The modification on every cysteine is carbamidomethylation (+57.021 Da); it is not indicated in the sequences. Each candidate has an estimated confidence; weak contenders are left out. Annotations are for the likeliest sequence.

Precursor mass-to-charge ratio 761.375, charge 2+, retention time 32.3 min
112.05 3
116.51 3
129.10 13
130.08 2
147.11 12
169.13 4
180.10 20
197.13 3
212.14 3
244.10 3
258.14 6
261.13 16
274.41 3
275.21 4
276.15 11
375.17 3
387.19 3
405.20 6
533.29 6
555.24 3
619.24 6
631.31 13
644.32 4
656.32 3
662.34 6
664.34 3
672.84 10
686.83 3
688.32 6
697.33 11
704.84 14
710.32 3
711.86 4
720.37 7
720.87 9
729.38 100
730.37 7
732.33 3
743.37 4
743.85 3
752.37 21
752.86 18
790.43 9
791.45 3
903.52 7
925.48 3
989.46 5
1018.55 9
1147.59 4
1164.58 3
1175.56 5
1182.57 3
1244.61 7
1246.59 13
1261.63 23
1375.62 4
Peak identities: 729.38 (parent-CH4SO++); 1261.63 (y10); 752.37 (parent-H2O++); 752.86 (parent-NH3++); 261.13 (b2); 704.84 (y11++); 631.31 (y10++); 1246.59 (b10); 129.10 (y1-H2O); 147.11 (y1); 276.15 (y2); 672.84 (y11-CH4SO++); 790.43 (y6); 1018.55 (y8); 903.52 (y7); 1244.61 (y10-NH3); 662.34 (y5); 619.24 (b5); 405.20 (y3); 533.29 (y4); 258.14 (y2-H2O); 688.32 (b11++); 989.46 (b8); 1375.62 (b11); 644.32 (y5-H2O); 1147.59 (y9); 732.33 (b6); 387.19 (y3-H2O); 197.13 (b2-CH4SO); 375.17 (b3); 555.24 (b5-CH4SO); 130.08 (y1-NH3)
Peptide: LM(ox)NEDIKEKEEK
Estimated confidence: almost certain
Close rivals: none
Molecular formula: C63H108N16O25S
Matched intensity: 76%
Order taken from the database: none

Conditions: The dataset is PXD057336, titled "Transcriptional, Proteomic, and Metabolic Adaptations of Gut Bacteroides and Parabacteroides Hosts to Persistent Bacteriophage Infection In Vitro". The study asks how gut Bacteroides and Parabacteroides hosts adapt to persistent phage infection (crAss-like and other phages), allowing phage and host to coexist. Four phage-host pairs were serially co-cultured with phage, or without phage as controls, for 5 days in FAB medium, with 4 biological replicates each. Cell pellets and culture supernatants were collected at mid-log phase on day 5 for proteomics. Cleavage enzyme: trypsin. Which instrument and fragmentation? Orbitrap Exploris 480 and HCD.